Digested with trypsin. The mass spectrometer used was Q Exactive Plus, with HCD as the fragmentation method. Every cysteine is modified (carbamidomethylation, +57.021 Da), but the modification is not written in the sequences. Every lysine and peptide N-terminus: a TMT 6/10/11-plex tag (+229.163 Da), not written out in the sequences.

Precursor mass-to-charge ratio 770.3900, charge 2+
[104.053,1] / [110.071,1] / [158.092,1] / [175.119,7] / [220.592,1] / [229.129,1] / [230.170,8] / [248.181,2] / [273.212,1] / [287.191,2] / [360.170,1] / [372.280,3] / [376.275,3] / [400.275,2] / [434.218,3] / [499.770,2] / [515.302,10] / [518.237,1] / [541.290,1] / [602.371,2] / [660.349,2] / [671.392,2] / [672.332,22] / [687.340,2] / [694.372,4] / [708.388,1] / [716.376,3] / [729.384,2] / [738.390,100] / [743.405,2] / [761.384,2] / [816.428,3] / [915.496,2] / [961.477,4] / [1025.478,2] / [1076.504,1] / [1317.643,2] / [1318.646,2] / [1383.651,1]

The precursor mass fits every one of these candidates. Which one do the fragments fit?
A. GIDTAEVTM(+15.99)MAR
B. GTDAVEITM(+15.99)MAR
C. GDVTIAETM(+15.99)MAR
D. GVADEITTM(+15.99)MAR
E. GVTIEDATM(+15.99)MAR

A; GIDTAEVTM(+15.99)MAR. Totals of matched b and y ions: 7 for A, 3 for B, 3 for C, 3 for D and 3 for E.

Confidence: probable
Not ruled out: GIDTAEVTMM(+15.99)AR (outside chance)
Peak identities for the first candidate:
immonium M	104.053
y1-NH3+	158.092
y1+	175.119
y2-NH3+	229.129
whole tag	230.170
b1+	287.191
y3-NH3+	360.170
a2+	372.280
b2+	400.275
b3+	515.302
y6-CH4SO+	660.349
prec-CH4SO++	738.390
prec-H2O++	761.384
b6+	816.428
b7+	915.496
y9-CH4SO+	961.477
y9+	1025.478
y10-CH4SO+	1076.504